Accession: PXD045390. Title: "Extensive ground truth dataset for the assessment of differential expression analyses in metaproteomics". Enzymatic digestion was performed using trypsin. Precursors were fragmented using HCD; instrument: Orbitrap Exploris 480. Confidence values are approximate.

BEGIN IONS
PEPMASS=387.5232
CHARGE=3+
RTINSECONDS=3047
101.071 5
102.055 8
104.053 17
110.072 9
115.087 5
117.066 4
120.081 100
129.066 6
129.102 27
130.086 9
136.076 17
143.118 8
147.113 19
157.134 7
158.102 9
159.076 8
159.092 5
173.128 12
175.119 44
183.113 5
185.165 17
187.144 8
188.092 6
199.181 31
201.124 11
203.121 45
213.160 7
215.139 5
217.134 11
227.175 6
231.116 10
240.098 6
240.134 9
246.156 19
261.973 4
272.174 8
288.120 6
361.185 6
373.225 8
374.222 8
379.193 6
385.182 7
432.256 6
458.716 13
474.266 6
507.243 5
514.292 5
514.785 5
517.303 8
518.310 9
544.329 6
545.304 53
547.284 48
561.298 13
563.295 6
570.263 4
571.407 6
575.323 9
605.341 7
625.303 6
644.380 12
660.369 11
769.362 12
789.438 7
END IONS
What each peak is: y(1) 175.119 | y(4) 570.263 | y(7) 769.362 | y(7)++ 385.182 | y(8)++ 458.716 | y(9)++ 507.243 | a(2) 217.134 | imm. E 102.055 | imm. H 110.072 | imm. F 120.081
Top candidate: FPFGAAHEER
Confidence in the match: 0.99
Formula: C53H73N15O15
Theoretical neutral mass: 1159.5411 Da
Error: +5.8 ppm
Share of listed intensity explained: 26%
Bonds covered: 5 of 9
Precursor neutral mass: 1159.548 Da
Order taken from the database: G4-A6, H7-E9